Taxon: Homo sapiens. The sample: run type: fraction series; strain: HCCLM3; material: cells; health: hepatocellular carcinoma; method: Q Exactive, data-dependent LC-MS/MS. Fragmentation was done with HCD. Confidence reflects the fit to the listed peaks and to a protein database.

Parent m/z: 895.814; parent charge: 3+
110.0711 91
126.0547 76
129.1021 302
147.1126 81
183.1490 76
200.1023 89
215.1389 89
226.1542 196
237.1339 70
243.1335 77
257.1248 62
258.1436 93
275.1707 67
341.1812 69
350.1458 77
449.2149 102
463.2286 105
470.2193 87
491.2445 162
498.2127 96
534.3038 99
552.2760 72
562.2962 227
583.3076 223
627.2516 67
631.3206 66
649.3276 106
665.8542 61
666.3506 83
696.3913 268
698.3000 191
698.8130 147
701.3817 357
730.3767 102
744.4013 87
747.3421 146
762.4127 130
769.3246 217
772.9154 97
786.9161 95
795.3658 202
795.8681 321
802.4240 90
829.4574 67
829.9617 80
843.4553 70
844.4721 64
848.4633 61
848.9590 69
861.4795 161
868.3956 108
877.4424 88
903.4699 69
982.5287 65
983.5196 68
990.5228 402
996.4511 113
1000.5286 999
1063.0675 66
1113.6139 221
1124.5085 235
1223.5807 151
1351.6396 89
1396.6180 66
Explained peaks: y_1 147.1126; y_2 275.1707; y_4 491.2445; y_6 701.3817; y_7 802.4240; y_8 903.4699; y_9 1000.5286; y_10 1113.6139; y_15^2 848.4633; b_4 463.2286; b_5 562.2962; b_6 649.3276; b_7 762.4127; b_8 861.4795; b_9 990.5228; b_12^2 665.8542; b_13^2 730.3767; b_14^2 786.9161; b_15^2 843.4553; y_1-H2O 129.1021; y_2-NH3 258.1436; b_6-H2O 631.3206; b_7-H2O 744.4013; a_2 183.1490; a_5 534.3038; EI-CO internal 215.1389; PK internal 226.1542; HV internal 237.1339; EI internal 243.1335; PKD internal 341.1812; PDH internal 350.1458; PDHV internal 449.2149; PKDEI internal 583.3076; PKDEIL internal 696.3913; H immonium 110.0711; b_12^2 iso1 666.3506; y_15^2 iso1 848.9590
Possible peptides:
1. LPDHVSIVEPKDEILPTTPISEQK [99%]
Modified residues: none | Molecular formula: C120H197N29O40 | Intensity explained: 65% | Backbone bonds with an ion: 16 of 23 | Protein match: Small ribosomal subunit protein uS3 (RPS3, P23396) | Protein positions: 204-227 | Residues whose order the peaks leave open: L1-H4, P10-D12, P19-I20, S21-E22